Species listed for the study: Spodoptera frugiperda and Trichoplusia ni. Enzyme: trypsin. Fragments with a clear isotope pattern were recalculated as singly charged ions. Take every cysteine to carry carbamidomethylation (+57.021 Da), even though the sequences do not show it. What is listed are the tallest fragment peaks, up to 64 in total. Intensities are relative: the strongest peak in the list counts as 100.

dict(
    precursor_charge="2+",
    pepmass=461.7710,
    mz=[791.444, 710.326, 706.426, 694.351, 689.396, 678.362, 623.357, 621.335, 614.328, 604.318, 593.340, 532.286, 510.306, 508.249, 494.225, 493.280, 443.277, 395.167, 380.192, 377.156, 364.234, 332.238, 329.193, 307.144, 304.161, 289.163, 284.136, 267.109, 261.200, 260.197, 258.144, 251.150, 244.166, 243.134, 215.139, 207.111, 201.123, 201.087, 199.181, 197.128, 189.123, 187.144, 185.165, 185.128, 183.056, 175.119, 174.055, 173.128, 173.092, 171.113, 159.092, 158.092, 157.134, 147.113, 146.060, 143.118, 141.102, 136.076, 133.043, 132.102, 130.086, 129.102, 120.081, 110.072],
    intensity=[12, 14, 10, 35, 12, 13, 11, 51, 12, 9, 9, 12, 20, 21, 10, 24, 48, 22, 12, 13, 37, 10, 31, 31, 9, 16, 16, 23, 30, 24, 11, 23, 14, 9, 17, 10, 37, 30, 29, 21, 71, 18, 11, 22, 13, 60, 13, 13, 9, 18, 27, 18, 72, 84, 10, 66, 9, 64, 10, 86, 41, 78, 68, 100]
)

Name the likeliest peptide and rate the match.
1) LLHEQLGL [confident]

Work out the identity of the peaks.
[(132.102, "y1"), (189.123, "y2"), (364.234, "b3"), (493.280, "b4"), (621.335, "b5"), (791.444, "b7"), (171.113, "y2-18"), (678.362, "y6-18"), (199.181, "a2"), (593.340, "a5"), (377.156, "int. HEQ-18"), (380.192, "int. LHE"), (395.167, "int. HEQ"), (508.249, "int. LHEQ"), (110.072, "immonium H")]

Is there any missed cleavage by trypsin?
None were missed.

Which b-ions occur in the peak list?
b3, b4, b5 and b7.

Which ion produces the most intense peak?
Ion immonium H is the peak at m/z 110.072: the immonium ion of histidine.